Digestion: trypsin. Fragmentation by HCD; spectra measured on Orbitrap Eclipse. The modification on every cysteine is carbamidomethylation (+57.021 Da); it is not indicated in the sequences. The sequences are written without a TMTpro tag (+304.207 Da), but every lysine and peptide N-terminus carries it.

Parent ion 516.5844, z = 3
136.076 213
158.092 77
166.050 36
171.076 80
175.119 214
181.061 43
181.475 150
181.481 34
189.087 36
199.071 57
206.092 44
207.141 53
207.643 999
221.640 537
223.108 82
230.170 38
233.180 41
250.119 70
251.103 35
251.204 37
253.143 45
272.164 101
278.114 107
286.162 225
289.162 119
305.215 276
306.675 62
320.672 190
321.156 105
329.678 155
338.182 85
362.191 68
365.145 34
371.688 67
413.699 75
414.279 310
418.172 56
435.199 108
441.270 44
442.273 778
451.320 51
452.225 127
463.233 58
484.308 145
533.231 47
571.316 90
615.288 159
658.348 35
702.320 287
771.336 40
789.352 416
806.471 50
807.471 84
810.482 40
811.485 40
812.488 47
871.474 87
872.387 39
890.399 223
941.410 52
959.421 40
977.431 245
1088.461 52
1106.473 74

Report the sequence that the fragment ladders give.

Neutral mass 1546.731 Da (precursor m/z 516.5844, 3+).

y series from the C-terminal end, starting value H2O + H+ (19.018):
y1 175.119: +156.101 = R
y2 338.182: +163.063 = Y
y3 452.225: +114.043 = N
y4 615.288: +163.063 = Y
y5 702.320: +87.032 = S
y6 789.352: +87.032 = S
y7 890.399: +101.047 = T
y8 977.431: +87.032 = S
y9 1106.473: +129.042 = E
Remaining mass between the last y ion and MH+: 441.27 = H with the terminal +304.21

b ladder from the N-terminus, baseline proton = 1.007:
b1 442.273: +441.266 = H with the terminal +304.21
b2 571.316: +129.043 = E
b3 658.348: +87.032 = S

HESTSSYNYR matches; calculated mass 1546.734 Da.

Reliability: 99%
Peak labels: 136.076 -> immonium Y | 158.092 -> y1-NH3 | 171.076 -> int ST-H2O | 175.119 -> y1 | 189.087 -> int ST | 221.640 -> b1(2+) | 223.108 -> int SY-CO | 250.119 -> int YN-CO | 251.103 -> int SY | 278.114 -> int YN | 286.162 -> b2(2+) | 305.215 -> tag ion | 320.672 -> b3-H2O(2+) | 321.156 -> y2-NH3 | 329.678 -> b3(2+) | 338.182 -> y2 | 365.145 -> int SYN | 414.279 -> a1 | 435.199 -> y3-NH3 | 442.273 -> b1 | 452.225 -> y3 | 571.316 -> b2 | 615.288 -> y4 | 658.348 -> b3 | 702.320 -> y5 | 771.336 -> y6-H2O | 789.352 -> y6 | 872.387 -> y7-H2O | 890.399 -> y7 | 959.421 -> y8-H2O | 977.431 -> y8 | 1088.461 -> y9-H2O | 1106.473 -> y9